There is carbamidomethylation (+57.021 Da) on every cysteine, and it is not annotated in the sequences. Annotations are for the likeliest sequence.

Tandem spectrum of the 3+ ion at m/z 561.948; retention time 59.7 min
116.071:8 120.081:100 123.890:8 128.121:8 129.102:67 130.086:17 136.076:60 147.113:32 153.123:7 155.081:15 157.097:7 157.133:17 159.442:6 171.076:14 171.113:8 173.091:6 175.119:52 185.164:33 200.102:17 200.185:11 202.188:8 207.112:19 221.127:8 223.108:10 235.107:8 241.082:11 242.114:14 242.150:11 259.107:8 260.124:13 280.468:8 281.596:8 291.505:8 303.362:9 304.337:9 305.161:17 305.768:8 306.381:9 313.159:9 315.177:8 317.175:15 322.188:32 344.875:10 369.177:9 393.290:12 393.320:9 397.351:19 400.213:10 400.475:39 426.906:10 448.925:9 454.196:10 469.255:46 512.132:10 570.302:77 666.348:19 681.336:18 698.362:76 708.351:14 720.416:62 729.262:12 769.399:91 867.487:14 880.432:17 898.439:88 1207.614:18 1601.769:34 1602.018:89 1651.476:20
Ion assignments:
120.081  immonium F
129.102  int GV-28
157.097  int GV
171.076  b(2)-18
175.119  y(1)
200.102  int AQ
242.114  b(3)-18
242.150  int LQ
260.124  b(3)
305.161  y(2)-17
322.188  y(2)
469.255  y(3)
570.302  y(4)
681.336  y(5)-17
698.362  y(5)
769.399  y(6)
880.432  y(7)-18
898.439  y(7)
Rank 1: TSALQEGVEAQTFFR
Confidence in the match: very high
Molecular formula: C74H114N20O25
Calculated monoisotopic mass: 1682.8264 Da
Protein match: Spectrin beta chain (A0A3Q0KNV9)
Position in protein: 1167-1181
Taxon: Schistosoma mansoni
Measured neutral mass: 1682.822 Da

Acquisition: In terms of species, the sample is from Schistosoma mansoni. The peptides come from proteins digested with trypsin. The instrument in this experiment was Q Exactive HF.